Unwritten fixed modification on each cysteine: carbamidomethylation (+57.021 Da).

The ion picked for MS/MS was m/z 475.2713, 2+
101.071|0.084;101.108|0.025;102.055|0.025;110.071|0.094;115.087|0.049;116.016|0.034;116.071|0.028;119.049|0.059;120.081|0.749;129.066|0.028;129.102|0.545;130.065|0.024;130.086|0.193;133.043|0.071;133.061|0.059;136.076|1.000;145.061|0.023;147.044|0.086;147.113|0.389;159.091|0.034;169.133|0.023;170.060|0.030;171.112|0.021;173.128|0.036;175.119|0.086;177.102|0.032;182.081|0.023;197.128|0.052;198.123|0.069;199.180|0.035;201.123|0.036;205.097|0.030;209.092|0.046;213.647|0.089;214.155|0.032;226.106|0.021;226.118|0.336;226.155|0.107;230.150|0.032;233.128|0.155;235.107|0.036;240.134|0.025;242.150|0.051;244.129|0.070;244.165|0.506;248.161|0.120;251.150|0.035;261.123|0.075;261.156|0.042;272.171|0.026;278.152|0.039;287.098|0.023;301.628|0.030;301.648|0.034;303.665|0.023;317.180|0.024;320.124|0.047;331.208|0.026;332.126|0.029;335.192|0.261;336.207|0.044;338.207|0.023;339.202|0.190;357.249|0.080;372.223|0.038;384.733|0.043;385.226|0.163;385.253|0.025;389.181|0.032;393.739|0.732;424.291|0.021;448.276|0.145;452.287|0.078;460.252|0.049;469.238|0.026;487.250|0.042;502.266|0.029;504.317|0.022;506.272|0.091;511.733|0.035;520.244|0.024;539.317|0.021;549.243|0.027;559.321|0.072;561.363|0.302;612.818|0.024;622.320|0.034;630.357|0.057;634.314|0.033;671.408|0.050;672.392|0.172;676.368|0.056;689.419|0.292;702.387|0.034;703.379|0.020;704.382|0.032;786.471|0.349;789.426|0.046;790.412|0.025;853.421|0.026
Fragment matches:
147.11 y1 +K
248.16 y2 +T
335.19 y3 +S
448.28 y4 +I
561.36 y5 +L
689.42 y6 +Q
786.47 y7 +P
393.74 y7++
261.12 b2 +YP
389.18 b3 +Q
502.27 b4 +L
702.39 b6 +IS
129.10 y1-H2O
130.09 y1-NH3
230.15 y2-H2O
317.18 y3-H2O
671.41 y6-H2O
672.39 y6-NH3
336.21 y6-H2O++
384.73 y7-H2O++
385.23 y7-NH3++
233.13 a2
173.13 internal-IS-CO
198.12 internal-PQ-CO
201.12 internal-IS
214.16 internal-QL-CO
226.12 internal-PQ
242.15 internal-QL
339.20 internal-PQL
452.29 internal-PQLI
539.32 internal-PQLIS
101.07 imm(Q)
101.11 imm(K)
136.08 imm(Y)
Possible identities:
- YPQLISTK (confident)
Precursor error: +0.0 ppm | Matched intensity: 61% | Backbone bonds with an ion: 7 of 7 | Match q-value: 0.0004 | Protein match: Matrix metalloproteinase-18-like (LOC108699276, A0A1L8FB35) | Residues: 401-408 | Species: Xenopus laevis | Order taken from the database: none

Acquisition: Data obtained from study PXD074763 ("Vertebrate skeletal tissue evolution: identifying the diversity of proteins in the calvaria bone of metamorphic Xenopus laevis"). The material is from Xenopus laevis. Stage NF60 calvaria cleaned with collagenase/trypsin and dried, chondroitinase-treated, then extracted sequentially with 4 M guanidine (E1) and 0.5 M EDTA (E2). SP3 cleanup and trypsin digestion, reversed-phase nanoLC on UltiMate 3000 with Q Exactive HF-X, HCD. Sample conditions: material: calvaria bone (frontoparietal); time: stage NF60 (metamorphic tadpole). The proteins were cleaved with trypsin. Note that the data were acquired on Q Exactive HF-X with HCD fragmentation.